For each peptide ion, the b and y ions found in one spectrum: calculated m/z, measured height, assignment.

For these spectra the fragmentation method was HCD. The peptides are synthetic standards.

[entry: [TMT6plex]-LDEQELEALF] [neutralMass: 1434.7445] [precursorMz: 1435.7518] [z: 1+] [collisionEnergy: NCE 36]
343.254 / 17 b1
458.281 / 61 b2
587.324 / 40 b3
715.382 / 48 b4
844.425 / 100 b5
957.509 / 43 b6
1086.552 / 66 b7
1157.589 / 21 b8
1270.673 / 3 b9

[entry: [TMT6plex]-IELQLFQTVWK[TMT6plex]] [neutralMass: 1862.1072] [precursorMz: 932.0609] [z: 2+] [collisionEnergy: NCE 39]
343.254 / 50 b1
376.276 / 75 y1
472.297 / 98 b2
562.355 / 83 y2
585.381 / 48 b3
661.423 / 22 y3
713.440 / 100 b4
762.471 / 36 y4
826.524 / 54 b5
890.530 / 26 y5
973.592 / 35 b6
1037.598 / 29 y6
1101.651 / 20 b7
1150.682 / 20 y7

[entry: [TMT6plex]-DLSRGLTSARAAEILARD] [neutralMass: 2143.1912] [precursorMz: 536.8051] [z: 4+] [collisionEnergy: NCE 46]
134.045 / 7 y1
290.146 / 11 y2
345.197 / 93 b1
351.211 / 23 b4 2+
361.183 / 31 y3
379.722 / 7 b5 2+
429.584 / 18 b10 3+
436.264 / 8 b6 2+
458.281 / 47 b2
474.267 / 55 y4
476.942 / 10 b12 3+
486.787 / 14 b7 2+
507.788 / 5 y9 2+
519.956 / 100 b13 3+
530.303 / 31 b8 2+
543.307 / 9 y10 2+
545.313 / 31 b3
557.651 / 37 b14 3+
565.822 / 24 b9 2+
586.823 / 14 y11 2+
587.351 / 57 y5
595.346 / 21 b15 3+
600.674 / 15 y17 3+
619.025 / 6 b16 3+
637.347 / 33 y12 2+
693.889 / 10 y13 2+
716.394 / 31 y6
722.399 / 20 y14 2+
758.436 / 8 b5
779.431 / 18 b13 2+
787.431 / 30 y7
800.450 / 11 y15 2+
835.973 / 13 b14 2+
858.468 / 36 y8

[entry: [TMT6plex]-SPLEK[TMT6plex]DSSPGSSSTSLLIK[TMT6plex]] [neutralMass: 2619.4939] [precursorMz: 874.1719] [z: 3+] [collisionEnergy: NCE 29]
317.202 / 66 b1
376.276 / 100 y1
489.360 / 61 y2
507.323 / 11 b5 2+
527.339 / 5 b3
564.837 / 94 b6 2+
602.444 / 44 y3
608.353 / 18 b7 2+
651.869 / 58 b8 2+
656.382 / 14 b4
659.893 / 17 y11 2+
700.395 / 5 b9 2+
715.528 / 20 y4
728.906 / 15 b10 2+
772.422 / 19 b11 2+
802.560 / 25 y5
815.938 / 16 b12 2+
859.454 / 18 b13 2+
903.608 / 23 y6
909.978 / 14 b14 2+
953.494 / 29 b15 2+
983.067 / 15 y15 2+
990.640 / 18 y7
1010.036 / 36 b16 2+
1047.588 / 5 y16 2+
1066.578 / 45 b17 2+
1077.672 / 20 y8
1123.120 / 16 b18 2+
1128.667 / 12 b6
1152.657 / 57 y18 2+
1164.704 / 6 y9
1215.698 / 7 b7
1221.725 / 11 y10
1302.731 / 22 b8
1318.778 / 44 y11
1405.810 / 5 y12
1492.842 / 36 y13
1607.869 / 5 y14

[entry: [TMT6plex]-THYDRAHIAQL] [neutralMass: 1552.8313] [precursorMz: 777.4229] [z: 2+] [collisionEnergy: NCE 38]
260.160 / 9 y2
331.218 / 48 b1
451.738 / 12 b5 2+
468.277 / 22 b2
555.786 / 100 b7 2+
581.341 / 8 y5
612.328 / 60 b8 2+
631.340 / 13 b3
647.846 / 47 b9 2+
711.876 / 46 b10 2+
746.367 / 42 b4
808.479 / 52 y7
902.468 / 9 b5
973.505 / 8 b6
1086.569 / 18 y9
1110.564 / 14 b7
1223.648 / 37 b8

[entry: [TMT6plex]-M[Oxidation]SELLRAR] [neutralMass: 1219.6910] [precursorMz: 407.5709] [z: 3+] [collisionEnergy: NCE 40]
175.119 / 100 y1
201.632 / 4 y3 2+
246.156 / 42 y2
258.174 / 8 y4 2+
314.716 / 50 y5 2+
377.206 / 4 b1
379.238 / 57 y6 2+
402.257 / 7 y3
422.754 / 55 y7 2+
515.341 / 7 y4
593.280 / 6 b3
628.425 / 5 y5
757.468 / 3 y6
844.500 / 9 y7

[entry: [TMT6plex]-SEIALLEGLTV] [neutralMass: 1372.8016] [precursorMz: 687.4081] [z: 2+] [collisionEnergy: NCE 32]
118.086 / 4 y1
219.134 / 44 y2
446.245 / 5 b2
559.329 / 11 b3
630.366 / 41 b4
631.366 / 21 y6
743.450 / 100 b5
744.450 / 38 y7
856.534 / 44 b6
985.577 / 22 b7
1042.598 / 63 b8
1155.682 / 10 b9

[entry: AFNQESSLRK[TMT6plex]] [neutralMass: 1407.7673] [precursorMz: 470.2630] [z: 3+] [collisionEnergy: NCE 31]
219.113 / 7 b2
266.692 / 1 y2 2+
323.234 / 1 y3 2+
366.750 / 3 y4 2+
376.276 / 5 y1
410.266 / 15 y5 2+
474.787 / 18 y6 2+
538.817 / 25 y7 2+
595.838 / 100 y8 2+
669.372 / 7 y9 2+

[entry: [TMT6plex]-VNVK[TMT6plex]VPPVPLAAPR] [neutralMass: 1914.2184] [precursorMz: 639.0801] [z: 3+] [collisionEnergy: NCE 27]
175.119 / 3 y1
272.172 / 1 y2
312.695 / 2 y6 2+
329.239 / 4 b1
414.246 / 1 y4
443.282 / 2 b2
450.308 / 17 b4 2+
459.282 / 20 y9 2+
499.842 / 100 b5 2+
542.350 / 1 b3
548.368 / 4 b6 2+
624.383 / 14 y6
646.429 / 23 b8 2+
687.445 / 2 y11 2+
736.979 / 2 y12 2+
751.497 / 2 b10 2+
787.016 / 3 b11 2+
794.001 / 6 y13 2+
820.504 / 6 y8
822.534 / 6 b12 2+
917.557 / 26 y9
998.676 / 4 b5
1016.625 / 2 y10